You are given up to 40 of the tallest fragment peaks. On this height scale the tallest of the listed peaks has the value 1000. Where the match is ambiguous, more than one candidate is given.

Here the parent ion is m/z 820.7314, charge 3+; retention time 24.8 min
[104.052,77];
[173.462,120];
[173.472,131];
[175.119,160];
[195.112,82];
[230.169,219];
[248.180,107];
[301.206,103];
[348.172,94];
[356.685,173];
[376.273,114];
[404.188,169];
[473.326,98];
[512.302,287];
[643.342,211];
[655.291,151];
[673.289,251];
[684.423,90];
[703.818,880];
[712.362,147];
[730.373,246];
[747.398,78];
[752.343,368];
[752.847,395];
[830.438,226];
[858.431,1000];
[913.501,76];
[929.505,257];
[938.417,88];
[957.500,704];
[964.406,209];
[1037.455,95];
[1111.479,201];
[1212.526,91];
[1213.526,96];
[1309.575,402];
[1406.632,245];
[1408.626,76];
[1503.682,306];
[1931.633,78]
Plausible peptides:
  (tmt)-APNMSQVPPPTFGSFPGDNDR | confident, 99%
Calculated mass: 2459.1742 Da; Error: -0.8 ppm; Matched intensity: 84%; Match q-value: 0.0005; Source protein: MIF4G domain-containing protein (CTHT_0071550, G0SFP0); Location: 175-195; Measured neutral mass: 2459.172 Da; Residues whose order the peaks leave open: P2-N3, G13-F15, P16-D18, N19-D20
Fragment ions:
  104.052 imm M
  175.119 y1
  195.112 int. PP
  230.169 tag ion
  301.206 b1
  404.188 y3
  512.302 b3
  643.342 b4
  655.291 y12++
  673.289 y6
  703.818 y13++
  712.362 b5-H2O
  730.373 b5
  752.343 y14++
  752.847 y14++ 13C
  830.438 a6
  858.431 b6
  929.505 a7
  957.500 b7
  964.406 y9
  1111.479 y10
  1212.526 y11
  1213.526 y11 13C
  1309.575 y12
  1406.632 y13
  1503.682 y14

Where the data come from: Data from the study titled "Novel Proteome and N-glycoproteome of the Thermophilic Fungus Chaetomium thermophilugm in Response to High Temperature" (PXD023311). The biological material was derived from Thermochaetoides thermophila. Conditions of this sample: strain: CGMCC 3.17990; material: mycelium; medium: CCM medium; time: 3 days growth; temperature: 30, 50 and 55 °C mixed in one TMT set; fraction: 5. Digestion: trypsin. Data were collected with HCD fragmentation on Q Exactive Plus.